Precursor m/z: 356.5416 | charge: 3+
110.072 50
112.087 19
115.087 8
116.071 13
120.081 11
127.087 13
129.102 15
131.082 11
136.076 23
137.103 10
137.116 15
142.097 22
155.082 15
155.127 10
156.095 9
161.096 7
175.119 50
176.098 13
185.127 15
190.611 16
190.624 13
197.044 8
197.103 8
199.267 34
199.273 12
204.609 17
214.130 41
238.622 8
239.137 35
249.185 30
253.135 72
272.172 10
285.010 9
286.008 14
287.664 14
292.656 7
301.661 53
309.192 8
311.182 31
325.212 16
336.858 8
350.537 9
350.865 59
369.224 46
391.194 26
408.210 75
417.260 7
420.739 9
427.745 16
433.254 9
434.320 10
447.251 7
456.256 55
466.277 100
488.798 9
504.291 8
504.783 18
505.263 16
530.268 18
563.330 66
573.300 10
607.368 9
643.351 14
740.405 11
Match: RGPPLRSER (0.75)
Measured neutral mass: 1066.603 Da
Peak labels:
350.865	parent-NH3(3+)
456.256	y8(2+)
175.119	y1
214.130	b2
311.182	b3
391.194	y3
112.087	Imm-R-NH3
530.268	y4-NH3
427.745	y7(2+)
643.351	y5-NH3
740.405	y6-NH3
156.095	b3(2+)
350.537	parent-H2O(3+)
504.291	b5-NH3
197.103	b2-NH3
447.251	b8(2+)

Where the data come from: Species sampled: Homo sapiens. Recorded for this sample: strain: HEK293; material: cells; method: SILAC labelling; fraction: 02. The fragments were produced by HCD.